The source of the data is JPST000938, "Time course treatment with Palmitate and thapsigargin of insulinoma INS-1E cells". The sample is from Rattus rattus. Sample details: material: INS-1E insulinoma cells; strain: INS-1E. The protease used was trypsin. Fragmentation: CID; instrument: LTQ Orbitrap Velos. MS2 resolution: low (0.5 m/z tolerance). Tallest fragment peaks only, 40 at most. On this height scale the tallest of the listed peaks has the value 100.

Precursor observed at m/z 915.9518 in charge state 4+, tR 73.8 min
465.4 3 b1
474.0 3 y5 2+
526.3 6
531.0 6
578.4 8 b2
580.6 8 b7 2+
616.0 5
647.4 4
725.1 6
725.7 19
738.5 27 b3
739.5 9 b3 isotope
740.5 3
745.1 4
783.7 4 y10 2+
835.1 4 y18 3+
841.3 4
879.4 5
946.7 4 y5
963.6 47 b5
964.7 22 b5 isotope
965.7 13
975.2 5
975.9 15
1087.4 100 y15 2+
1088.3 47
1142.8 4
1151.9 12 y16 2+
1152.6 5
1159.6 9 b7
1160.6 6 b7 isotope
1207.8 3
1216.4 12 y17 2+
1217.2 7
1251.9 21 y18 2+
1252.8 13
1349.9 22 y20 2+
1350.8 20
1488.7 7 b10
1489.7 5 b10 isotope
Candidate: (+304.21)-C(+57.02)LC(+57.02)PQPVAEEPFTFDM(+15.99)ELDDLPK(+304.21)ER
Chance of being right: 95%
Elemental formula: C146[13C]14H250N38[15N]2O51S3
Calculated monoisotopic mass: 3659.7771 Da
Precursor error: +0.3 ppm
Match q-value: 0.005
From protein: Isoform 2 of Mitogen-activated protein kinase 3 (Mapk3, P21708-2)
Location: 362-386
Measured neutral mass: 3659.778 Da